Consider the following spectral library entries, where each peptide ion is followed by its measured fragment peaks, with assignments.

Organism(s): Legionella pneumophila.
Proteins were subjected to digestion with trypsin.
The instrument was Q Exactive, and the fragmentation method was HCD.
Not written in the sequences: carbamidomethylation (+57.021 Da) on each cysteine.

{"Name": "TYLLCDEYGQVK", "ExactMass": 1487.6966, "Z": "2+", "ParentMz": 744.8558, "MZ": [1260.645, 1228.623, 1224.591, 1147.559, 1131.573, 1111.509, 1070.562, 1032.528, 1002.529, 1001.525, 998.426, 889.444, 888.442, 838.395, 787.395, 674.311, 614.816, 594.325, 573.263, 516.242, 431.261, 423.223, 390.202, 378.202, 372.192, 357.177, 341.218, 340.187, 304.161, 302.362, 301.129, 298.140, 269.113, 265.118, 256.166, 249.123, 244.166, 243.134, 237.123, 235.075, 229.155, 228.134, 227.103, 221.128, 215.139, 212.471, 212.464, 201.123, 200.139, 199.181, 199.108, 189.069, 186.087, 182.081, 175.119, 161.074, 147.113, 136.076, 130.086, 129.102, 120.081, 113.071, 110.072, 101.071], "I": [9, 33, 24, 9, 16, 44, 16, 11, 32, 13, 59, 51, 33, 19, 22, 46, 16, 17, 32, 12, 14, 13, 6, 40, 10, 11, 11, 22, 35, 65, 10, 10, 14, 89, 14, 15, 12, 21, 100, 16, 22, 19, 60, 6, 21, 82, 12, 18, 49, 16, 13, 21, 10, 16, 16, 15, 23, 17, 10, 22, 30, 11, 16, 10], "assignment": ["", "", "y10", "", "", "y9", "", "", "", "", "y8", "", "", "y7", "", "", "", "y5", "", "", "y4", "", "", "b3", "", "", "", "", "", "", "", "", "", "b2", "", "", "", "", "a2", "", "y2-NH3", "", "", "", "", "", "", "", "", "", "", "", "", "", "", "", "y1", "Y immonium", "y1-NH3", "y1-H2O", "", "", "", "Q immonium"]}
Confidence: very high

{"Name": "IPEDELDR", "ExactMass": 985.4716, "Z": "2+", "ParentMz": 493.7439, "MZ": [873.443, 873.395, 802.406, 785.380, 776.342, 773.434, 772.430, 758.331, 757.362, 733.407, 699.283, 687.379, 674.365, 673.359, 647.300, 630.357, 602.325, 570.344, 546.267, 532.273, 517.273, 471.172, 446.236, 437.201, 428.196, 403.230, 380.193, 379.185, 375.199, 357.177, 342.129, 329.182, 311.171, 303.145, 302.360, 294.181, 290.146, 286.139, 267.109, 253.129, 249.098, 230.114, 227.103, 214.590, 213.160, 212.103, 211.144, 203.103, 199.108, 185.165, 185.129, 183.149, 175.119, 171.113, 158.092, 157.134, 156.077, 147.113, 143.118, 136.076, 129.102, 119.082, 110.072, 101.071], "I": [29, 64, 44, 4, 68, 7, 2, 10, 4, 4, 4, 17, 4, 3, 68, 5, 5, 3, 4, 19, 17, 3, 8, 100, 7, 12, 10, 3, 3, 3, 10, 3, 3, 4, 7, 2, 5, 3, 6, 3, 3, 6, 27, 9, 8, 3, 9, 3, 27, 13, 17, 14, 34, 3, 3, 32, 6, 5, 3, 5, 7, 6, 11, 3], "assignment": ["", "y7", "", "", "y6", "", "", "y6-H2O", "", "", "int(PEDELD)", "", "", "", "y5", "", "", "", "", "y4", "", "int(PEDE)", "", "y7++", "y7-H2O++", "y3", "", "", "", "", "int(PED)", "", "", "", "", "", "y2", "", "", "", "", "", "int(PE)", "", "", "", "b2", "", "int(PE-CO)", "", "", "a2", "y1", "", "y1-NH3", "", "", "", "", "", "", "", "", ""]}
Confidence: very high

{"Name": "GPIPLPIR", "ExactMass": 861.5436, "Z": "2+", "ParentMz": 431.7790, "MZ": [804.872, 790.271, 743.018, 708.477, 706.068, 657.405, 637.307, 595.393, 580.679, 544.320, 538.237, 526.337, 498.340, 473.284, 442.782, 402.245, 385.256, 382.621, 368.229, 361.025, 360.028, 359.029, 351.915, 345.975, 344.976, 341.648, 335.642, 302.372, 302.364, 290.156, 269.622, 268.165, 256.613, 255.174, 247.323, 240.170, 211.144, 200.139, 191.776, 187.086, 183.149, 175.119, 167.055, 166.086, 158.092, 155.082, 155.078, 154.162, 149.045, 138.435, 136.076, 134.840, 129.102, 127.087, 120.081, 119.336, 113.994, 111.171, 110.072, 102.055], "I": [2, 2, 2, 4, 4, 3, 15, 100, 2, 16, 16, 2, 4, 10, 2, 4, 15, 2, 3, 36, 4, 4, 2, 2, 4, 2, 2, 3, 58, 2, 2, 4, 2, 2, 2, 7, 3, 2, 2, 2, 9, 10, 4, 3, 3, 75, 3, 2, 3, 2, 3, 2, 4, 31, 10, 2, 2, 2, 14, 2], "assignment": ["", "", "", "y6", "", "", "", "y5", "", "", "", "", "y4", "", "", "", "y3", "", "y3-NH3", "", "", "", "", "", "", "", "", "", "", "", "", "b3", "", "", "", "a3", "int(PI)", "", "", "", "int(PI-CO)", "y1", "", "", "y1-NH3", "b2", "", "", "", "", "", "", "", "a2", "", "", "", "", "", ""]}
Confidence: very high

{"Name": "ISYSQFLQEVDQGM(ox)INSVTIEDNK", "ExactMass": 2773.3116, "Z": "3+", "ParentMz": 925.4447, "MZ": [1336.643, 1132.586, 1096.532, 1019.502, 1002.476, 996.573, 967.492, 930.501, 905.458, 839.431, 821.420, 818.427, 748.358, 726.347, 719.358, 708.336, 618.310, 595.252, 579.278, 505.226, 487.216, 474.199, 448.151, 399.224, 389.219, 376.183, 371.193, 357.177, 352.166, 346.176, 343.161, 318.182, 302.365, 302.150, 279.134, 261.156, 258.109, 251.103, 244.093, 242.150, 230.114, 229.155, 226.119, 223.108, 219.113, 216.098, 215.139, 205.097, 205.064, 201.124, 197.129, 188.071, 175.119, 173.129, 169.086, 166.086, 159.092, 147.113, 136.076, 129.102, 123.081, 120.081, 113.060, 101.071], "I": [19, 29, 17, 83, 12, 21, 15, 24, 52, 13, 16, 26, 12, 25, 100, 27, 33, 24, 14, 84, 18, 15, 17, 16, 12, 39, 12, 16, 17, 15, 12, 17, 48, 17, 36, 47, 17, 14, 19, 28, 13, 21, 13, 17, 14, 18, 15, 25, 13, 28, 15, 16, 12, 14, 21, 20, 24, 21, 74, 43, 22, 60, 13, 25], "assignment": ["y12", "y10", "b9", "y9", "y9-NH3", "", "b8", "", "y8", "b7", "b7-H2O", "y7", "", "b6", "y6", "b6-H2O", "y5", "", "b5", "y4", "y4-H2O", "", "int(DQGM(ox))", "", "int(QFL)", "y3", "int(LQE)", "int(QEV)", "", "b3-H2O", "int(VDQ)", "", "", "", "", "y2", "int(QE)", "int(SY)", "int(DQ)", "int(LQ)", "int(QE-CO)", "", "", "int(SY-CO)", "", "int(SQ)", "int(TI)", "", "int(GM(ox))", "b2", "int(TI-H2O)", "", "", "a2", "", "", "", "y1", "Y immonium", "y1-H2O", "", "F immonium", "", "Q immonium"]}
Confidence: very high